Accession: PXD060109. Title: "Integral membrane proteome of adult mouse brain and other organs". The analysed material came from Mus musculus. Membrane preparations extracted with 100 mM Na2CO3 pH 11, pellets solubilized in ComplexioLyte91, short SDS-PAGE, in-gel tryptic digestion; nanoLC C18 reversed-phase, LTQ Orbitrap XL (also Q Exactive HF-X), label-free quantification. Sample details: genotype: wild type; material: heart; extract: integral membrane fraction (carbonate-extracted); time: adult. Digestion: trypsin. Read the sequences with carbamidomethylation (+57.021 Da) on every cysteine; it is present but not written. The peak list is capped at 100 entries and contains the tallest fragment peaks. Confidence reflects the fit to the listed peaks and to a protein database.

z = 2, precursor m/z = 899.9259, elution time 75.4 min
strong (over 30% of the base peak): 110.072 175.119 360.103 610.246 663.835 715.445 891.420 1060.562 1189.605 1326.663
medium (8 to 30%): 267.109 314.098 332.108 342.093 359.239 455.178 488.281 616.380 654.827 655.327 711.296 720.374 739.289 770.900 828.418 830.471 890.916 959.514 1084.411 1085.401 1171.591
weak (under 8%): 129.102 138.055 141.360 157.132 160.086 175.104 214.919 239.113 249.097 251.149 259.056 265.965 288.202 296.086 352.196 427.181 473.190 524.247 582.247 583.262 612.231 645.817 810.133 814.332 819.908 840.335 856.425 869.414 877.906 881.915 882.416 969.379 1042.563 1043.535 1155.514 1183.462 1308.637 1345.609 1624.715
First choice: (+27.99)-DDTLHETEDVKEAIR
Conf.: 0.90
Mods: formylation on the N-terminus
Formula: C74H119N21O31
Error: -0.5 ppm
Intensity explained: 89%
Bond coverage: 14 of 14
Protein: Cytochrome b-c1 complex subunit 7 (Uqcrb, Q9D855)
Protein positions: 35-49
Protein's organism: Mus musculus
Order taken from the database: none
Peaks accounted for: 110.072 Imm-H; 175.119 y1; 239.113 internal-HE-CO; 249.097 internal-HE-H2O; 251.149 internal-LH; 259.056 b2; 267.109 internal-HE; 288.202 y2; 332.108 a3; 342.093 b3-H2O; 352.196 internal-TLH; 359.239 y3; 360.103 b3; 455.178 b4-H2O; 473.190 b4; 488.281 y4; 582.247 a5; 610.246 b5; 616.380 y5; 654.827 y11-H2O²⁺; 655.327 y11-NH3²⁺; 663.835 y11²⁺; 711.296 a6; 715.445 y6; 720.374 y12²⁺; 739.289 b6; 770.900 y13²⁺; 819.908 y14-NH3²⁺; 828.418 y14²⁺; 830.471 y7; 840.335 b7; 890.916 precursor-H2O²⁺; 891.420 precursor-NH3²⁺; 959.514 y8; 969.379 b8; 1043.535 y9-NH3; 1060.562 y9; 1084.411 b9; 1171.591 y10-H2O; 1189.605 y10; 1326.663 y11